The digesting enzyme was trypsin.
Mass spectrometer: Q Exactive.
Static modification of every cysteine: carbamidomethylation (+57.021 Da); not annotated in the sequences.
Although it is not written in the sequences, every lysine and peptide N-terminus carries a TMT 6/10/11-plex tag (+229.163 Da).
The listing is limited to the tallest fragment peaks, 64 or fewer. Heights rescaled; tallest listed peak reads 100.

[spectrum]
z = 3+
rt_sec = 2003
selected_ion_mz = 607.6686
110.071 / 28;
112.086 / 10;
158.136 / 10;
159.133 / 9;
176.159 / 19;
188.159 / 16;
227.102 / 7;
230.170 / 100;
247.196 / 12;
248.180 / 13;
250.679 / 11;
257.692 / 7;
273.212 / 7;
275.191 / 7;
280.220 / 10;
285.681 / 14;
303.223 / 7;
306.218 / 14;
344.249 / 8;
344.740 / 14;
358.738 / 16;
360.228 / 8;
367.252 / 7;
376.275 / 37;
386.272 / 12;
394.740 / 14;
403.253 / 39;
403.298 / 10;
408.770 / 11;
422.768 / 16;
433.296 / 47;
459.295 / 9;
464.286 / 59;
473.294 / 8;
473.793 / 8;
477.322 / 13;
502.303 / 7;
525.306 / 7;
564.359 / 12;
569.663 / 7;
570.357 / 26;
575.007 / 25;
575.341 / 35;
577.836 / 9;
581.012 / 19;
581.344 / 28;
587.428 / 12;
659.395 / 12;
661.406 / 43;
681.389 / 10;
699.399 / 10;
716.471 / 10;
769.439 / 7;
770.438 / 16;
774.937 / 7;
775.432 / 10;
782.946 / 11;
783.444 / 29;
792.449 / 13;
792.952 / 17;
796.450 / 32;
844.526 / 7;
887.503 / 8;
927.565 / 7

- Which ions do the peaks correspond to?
  imm(H) 110.071
intact tag 230.170
y3^2+ 285.681
b2^2+ 358.738
y1 376.275
b3^2+ 422.768
y2 433.296
b4-H3PO4^2+ 464.286
y3 570.357
parent-H3PO4^3+ 575.007
parent-H3PO4^3+ M+1 575.341
b1 587.428
y4-H2O 681.389
y4 699.399
b2 716.471
y5 796.450
b3 844.526
b4-H3PO4 927.565

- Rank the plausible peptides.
  1) KEQT[Phospho]PEHGK	near certain, 99%